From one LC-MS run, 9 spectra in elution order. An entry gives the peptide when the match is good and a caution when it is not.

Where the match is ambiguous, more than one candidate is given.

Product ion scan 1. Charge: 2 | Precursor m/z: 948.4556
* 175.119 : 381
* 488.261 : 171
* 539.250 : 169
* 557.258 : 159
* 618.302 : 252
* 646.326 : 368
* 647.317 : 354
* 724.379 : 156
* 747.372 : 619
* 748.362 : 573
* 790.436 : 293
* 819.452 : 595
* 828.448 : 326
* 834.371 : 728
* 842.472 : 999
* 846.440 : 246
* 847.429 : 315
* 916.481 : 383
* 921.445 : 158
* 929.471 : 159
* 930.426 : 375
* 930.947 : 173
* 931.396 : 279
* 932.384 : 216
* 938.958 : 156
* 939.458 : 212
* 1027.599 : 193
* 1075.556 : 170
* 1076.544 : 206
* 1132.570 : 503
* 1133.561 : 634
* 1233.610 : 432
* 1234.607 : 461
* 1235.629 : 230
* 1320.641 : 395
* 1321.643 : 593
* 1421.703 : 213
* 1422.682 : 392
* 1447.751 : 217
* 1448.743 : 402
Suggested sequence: VGESTTSTGQTVTGTQAN[+0.9840]R - 0.50; or VGESTTSTGQ[+0.9840]TVTGTQANR - 0.15; or VGESTTSTGQTVTGTQANR picked at isotope +1 - 0.10; or VGESTTSTGQTVTGTQ[+0.9840]ANR - 0.05
Fragment matches (top candidate): [(1133.561, "y11"), (1321.643, "y13"), (748.362, "y7"), (1234.607, "y12"), (1422.682, "y14"), (175.119, "y1"), (930.426, "b10-H2O"), (647.317, "y6"), (847.429, "y8"), (931.396, "b10-NH3"), (939.458, "precursor-H2O²⁺"), (1076.544, "y10"), (557.258, "b6-H2O")]

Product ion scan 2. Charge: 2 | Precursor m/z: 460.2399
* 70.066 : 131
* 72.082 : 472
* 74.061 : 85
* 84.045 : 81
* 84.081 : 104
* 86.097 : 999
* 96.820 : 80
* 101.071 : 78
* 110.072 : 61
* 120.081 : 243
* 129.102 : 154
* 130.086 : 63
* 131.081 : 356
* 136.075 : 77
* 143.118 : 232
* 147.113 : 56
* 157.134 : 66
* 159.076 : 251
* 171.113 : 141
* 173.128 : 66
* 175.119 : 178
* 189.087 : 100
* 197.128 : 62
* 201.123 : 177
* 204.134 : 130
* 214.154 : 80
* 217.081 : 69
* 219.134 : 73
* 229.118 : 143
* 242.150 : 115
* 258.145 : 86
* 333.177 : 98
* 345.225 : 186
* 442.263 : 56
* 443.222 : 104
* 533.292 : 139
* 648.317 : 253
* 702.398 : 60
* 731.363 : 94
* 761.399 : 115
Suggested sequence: SAIDSIE[+57.0215]K - 0.70
Fragment matches: [(86.097, "imm L/I"), (131.081, "a2"), (648.317, "y5"), (159.076, "b2"), (129.102, "y1-H2O"), (533.292, "y4"), (761.399, "y6"), (84.081, "imm K-NH3"), (333.177, "y2"), (258.145, "y4-H2O²⁺"), (130.086, "y1-NH3"), (147.113, "y1")]

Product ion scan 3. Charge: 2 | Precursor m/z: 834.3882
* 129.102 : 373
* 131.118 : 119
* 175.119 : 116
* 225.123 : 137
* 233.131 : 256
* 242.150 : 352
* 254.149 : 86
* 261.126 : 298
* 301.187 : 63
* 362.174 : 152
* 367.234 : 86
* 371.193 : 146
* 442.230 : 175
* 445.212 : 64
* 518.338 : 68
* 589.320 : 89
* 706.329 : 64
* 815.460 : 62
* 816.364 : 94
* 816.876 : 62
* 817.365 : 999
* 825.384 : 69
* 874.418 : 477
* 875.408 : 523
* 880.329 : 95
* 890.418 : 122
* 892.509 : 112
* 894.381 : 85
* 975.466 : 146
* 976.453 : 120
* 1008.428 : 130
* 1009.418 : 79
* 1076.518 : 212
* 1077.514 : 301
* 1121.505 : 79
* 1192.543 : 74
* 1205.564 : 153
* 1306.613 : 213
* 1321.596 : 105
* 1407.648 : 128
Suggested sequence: M[+15.9949]LTTQ[+0.9840]TTPAGMSAANR - 0.95
Fragment matches: [(874.418, "y9"), (261.126, "b2"), (233.131, "a2"), (1306.613, "y13"), (1076.518, "y11"), (1205.564, "y12"), (362.174, "b3"), (975.466, "y10"), (371.193, "internal TTPA"), (1407.648, "y14"), (175.119, "y1"), (825.384, "precursor-H2O²⁺"), (445.212, "b4-H2O"), (706.329, "y7")]

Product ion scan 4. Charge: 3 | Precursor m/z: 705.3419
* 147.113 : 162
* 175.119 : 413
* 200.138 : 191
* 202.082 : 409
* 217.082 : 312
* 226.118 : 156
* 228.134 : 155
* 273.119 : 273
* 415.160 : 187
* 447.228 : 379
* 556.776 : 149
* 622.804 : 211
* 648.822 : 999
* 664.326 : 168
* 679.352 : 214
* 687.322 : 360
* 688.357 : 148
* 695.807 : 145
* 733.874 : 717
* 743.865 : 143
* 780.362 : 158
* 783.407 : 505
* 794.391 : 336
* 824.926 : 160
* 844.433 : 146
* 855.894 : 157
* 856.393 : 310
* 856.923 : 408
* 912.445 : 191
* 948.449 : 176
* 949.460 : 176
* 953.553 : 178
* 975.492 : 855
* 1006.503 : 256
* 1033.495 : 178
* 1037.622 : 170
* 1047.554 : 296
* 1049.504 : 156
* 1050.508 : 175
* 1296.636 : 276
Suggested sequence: SNAQM[+15.9949]VGLPSHPELAMGTTR picked at isotope +1 - 0.85
Fragment matches: [(648.822, "y12²⁺"), (975.492, "y9"), (733.874, "y14²⁺"), (783.407, "y15²⁺"), (175.119, "y1"), (202.082, "b2"), (856.923, "y16²⁺"), (1296.636, "y12"), (273.119, "b3"), (912.445, "y17-NH3²⁺"), (824.926, "y16-CH4SO²⁺"), (556.776, "y10²⁺")]

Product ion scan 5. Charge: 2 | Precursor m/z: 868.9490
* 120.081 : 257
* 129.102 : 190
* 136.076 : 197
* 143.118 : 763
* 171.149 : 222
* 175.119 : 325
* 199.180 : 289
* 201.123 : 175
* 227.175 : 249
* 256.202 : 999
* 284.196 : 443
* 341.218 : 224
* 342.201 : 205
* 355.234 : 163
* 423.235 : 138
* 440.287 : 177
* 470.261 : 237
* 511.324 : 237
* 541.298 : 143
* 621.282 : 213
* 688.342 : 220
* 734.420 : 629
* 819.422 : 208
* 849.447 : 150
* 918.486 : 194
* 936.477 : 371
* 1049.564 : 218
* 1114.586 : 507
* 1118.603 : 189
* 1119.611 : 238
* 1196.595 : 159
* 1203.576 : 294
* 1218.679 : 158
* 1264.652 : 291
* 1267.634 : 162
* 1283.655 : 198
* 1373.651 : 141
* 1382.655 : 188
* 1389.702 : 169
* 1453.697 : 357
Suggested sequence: [+57.0215]-LLADAM[+15.9949]LSDPTLFTR - 0.60
Fragment matches: [(256.202, "a2"), (143.118, "a1"), (734.420, "y6"), (284.196, "b2"), (936.477, "y8"), (1453.697, "y13"), (175.119, "y1"), (120.081, "imm F"), (470.261, "b4"), (1049.564, "y9"), (1382.655, "y12"), (201.123, "internal LS"), (1389.702, "y13-CH4SO"), (355.234, "b3"), (1267.634, "y11"), (1196.595, "y10"), (849.447, "y7"), (541.298, "b5"), (423.235, "y3")]

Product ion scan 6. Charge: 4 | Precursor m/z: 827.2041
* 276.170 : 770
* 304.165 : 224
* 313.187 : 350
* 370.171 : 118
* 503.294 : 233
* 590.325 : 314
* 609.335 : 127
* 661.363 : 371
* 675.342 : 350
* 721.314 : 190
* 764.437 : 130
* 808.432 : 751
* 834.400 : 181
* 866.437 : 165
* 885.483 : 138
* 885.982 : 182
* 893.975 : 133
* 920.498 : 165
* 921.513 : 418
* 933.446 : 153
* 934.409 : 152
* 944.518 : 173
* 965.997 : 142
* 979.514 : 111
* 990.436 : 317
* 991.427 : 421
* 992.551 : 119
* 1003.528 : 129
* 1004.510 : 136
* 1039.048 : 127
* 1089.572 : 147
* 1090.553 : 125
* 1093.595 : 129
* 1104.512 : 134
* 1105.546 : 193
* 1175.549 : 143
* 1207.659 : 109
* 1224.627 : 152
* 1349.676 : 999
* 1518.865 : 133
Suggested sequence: VNVIGEVAKPGVQQVPSNAPLSQAIFASGGITR picked at isotope +1 - 0.90
Fragment matches: [(276.170, "y2"), (808.432, "y8"), (921.513, "y9"), (661.363, "y7"), (313.187, "b3"), (590.325, "y6"), (503.294, "y5"), (944.518, "b19²⁺"), (893.975, "y18²⁺"), (1518.865, "b15"), (764.437, "b8-H2O"), (609.335, "internal PGVQQV"), (992.551, "y10"), (370.171, "internal PSNA")]

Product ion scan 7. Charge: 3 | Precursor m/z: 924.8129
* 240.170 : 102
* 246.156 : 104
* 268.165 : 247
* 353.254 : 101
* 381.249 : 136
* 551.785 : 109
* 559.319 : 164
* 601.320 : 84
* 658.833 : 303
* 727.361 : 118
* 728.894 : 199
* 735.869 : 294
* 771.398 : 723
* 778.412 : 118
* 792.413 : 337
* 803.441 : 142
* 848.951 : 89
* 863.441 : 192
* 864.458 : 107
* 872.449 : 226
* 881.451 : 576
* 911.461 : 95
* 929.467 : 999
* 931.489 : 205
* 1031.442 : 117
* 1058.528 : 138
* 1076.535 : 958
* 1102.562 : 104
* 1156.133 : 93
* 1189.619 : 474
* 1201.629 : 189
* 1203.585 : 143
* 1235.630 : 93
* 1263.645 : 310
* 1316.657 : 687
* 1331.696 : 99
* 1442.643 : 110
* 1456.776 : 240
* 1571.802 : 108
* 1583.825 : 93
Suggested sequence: LPEH[+57.0215]IGVQGNVDPGLLFGTPDAIEAR - 0.20; or [+57.0215]-LPEHIGVQGNVDPGLLFGTPDAIEAR - 0.10; or LPE[+57.0215]HIGVQGNVDPGLLFGTPDAIEAR - 0.05
The site of the modification is ambiguous.
Fragment matches (top candidate): [(929.467, "y9"), (1076.535, "y10"), (771.398, "y7"), (1316.657, "b12"), (1189.619, "y11"), (792.413, "b15²⁺"), (658.833, "b12²⁺"), (735.869, "b14²⁺"), (268.165, "internal PGL"), (1456.776, "y14"), (872.449, "y8"), (728.894, "y14²⁺"), (1201.629, "b11"), (559.319, "y5"), (803.441, "b7"), (1058.528, "y10-H2O"), (381.249, "internal PGLL"), (727.361, "b14-NH3²⁺"), (551.785, "b10²⁺"), (1571.802, "y15"), (246.156, "y2"), (1102.562, "b10"), (911.461, "y9-H2O"), (1583.825, "b15"), (848.951, "b16²⁺"), (601.320, "b11²⁺")]

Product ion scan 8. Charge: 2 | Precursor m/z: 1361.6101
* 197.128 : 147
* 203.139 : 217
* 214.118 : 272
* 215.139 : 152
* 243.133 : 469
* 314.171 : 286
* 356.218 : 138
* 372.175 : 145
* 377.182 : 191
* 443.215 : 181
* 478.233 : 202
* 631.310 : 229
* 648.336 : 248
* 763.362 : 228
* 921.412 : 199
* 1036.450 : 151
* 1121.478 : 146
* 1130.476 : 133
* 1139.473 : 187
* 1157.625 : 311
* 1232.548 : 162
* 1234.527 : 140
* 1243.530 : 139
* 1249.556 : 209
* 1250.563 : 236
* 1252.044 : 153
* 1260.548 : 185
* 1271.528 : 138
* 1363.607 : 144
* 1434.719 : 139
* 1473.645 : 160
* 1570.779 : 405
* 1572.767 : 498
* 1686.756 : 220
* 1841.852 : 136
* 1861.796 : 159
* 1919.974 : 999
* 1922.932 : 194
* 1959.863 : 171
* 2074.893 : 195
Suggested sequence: VNYTGIDGTDGGVNTNNFSEAELELA with a sodium ion in place of a proton (+21.982 Da); the site is not settled - 0.40
Fragment matches: [(314.171, "internal AEL"), (214.118, "b2"), (648.336, "b6"), (1250.563, "b13 M+1"), (631.310, "b6-NH3"), (763.362, "b7"), (1686.756, "y16"), (203.139, "y2"), (1249.556, "b13"), (478.233, "b4"), (2074.893, "y20"), (377.182, "b3"), (443.215, "internal EAEL"), (1959.863, "y19"), (1232.548, "b13-NH3"), (1473.645, "y13"), (1036.450, "b10"), (1363.607, "b14")]

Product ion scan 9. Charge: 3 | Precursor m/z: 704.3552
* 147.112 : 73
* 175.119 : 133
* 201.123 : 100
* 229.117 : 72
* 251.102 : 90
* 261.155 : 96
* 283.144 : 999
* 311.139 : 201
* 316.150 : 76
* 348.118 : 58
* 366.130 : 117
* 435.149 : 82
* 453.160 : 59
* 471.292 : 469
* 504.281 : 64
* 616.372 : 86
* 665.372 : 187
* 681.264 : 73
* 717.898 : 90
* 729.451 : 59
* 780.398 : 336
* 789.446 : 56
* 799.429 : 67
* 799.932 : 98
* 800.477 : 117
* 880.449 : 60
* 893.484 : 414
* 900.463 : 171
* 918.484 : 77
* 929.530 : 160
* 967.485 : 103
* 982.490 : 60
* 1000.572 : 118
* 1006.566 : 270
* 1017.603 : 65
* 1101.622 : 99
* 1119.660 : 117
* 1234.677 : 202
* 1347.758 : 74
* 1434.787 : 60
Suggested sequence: FYSDYSLDLLLDGHPLNK picked at isotope +1 - 0.99
Fragment matches: [(283.144, "a2"), (471.292, "y4"), (893.484, "y8"), (780.398, "y7"), (1006.566, "y9"), (1234.677, "y11"), (311.139, "b2"), (665.372, "y6"), (900.463, "y16²⁺"), (366.130, "internal YSD"), (1119.660, "y10"), (201.123, "internal SL"), (799.932, "y14²⁺ M+1"), (261.155, "y2"), (251.102, "internal YS"), (717.898, "y13²⁺"), (316.150, "internal SLD"), (1347.758, "y12"), (147.112, "y1"), (229.117, "internal LD"), (799.429, "y14²⁺"), (1434.787, "y13"), (453.160, "internal SDYS"), (348.118, "internal YSD-H2O")]

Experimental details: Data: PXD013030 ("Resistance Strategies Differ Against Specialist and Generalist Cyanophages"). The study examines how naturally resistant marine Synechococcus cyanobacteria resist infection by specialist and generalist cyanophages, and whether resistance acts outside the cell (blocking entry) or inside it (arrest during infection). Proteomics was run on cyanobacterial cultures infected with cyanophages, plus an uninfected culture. Conditions of this sample: organism: Synechococcus; treatment: uninfected. The protease used was trypsin. MS/MS on Q Exactive, fragmentation by HCD.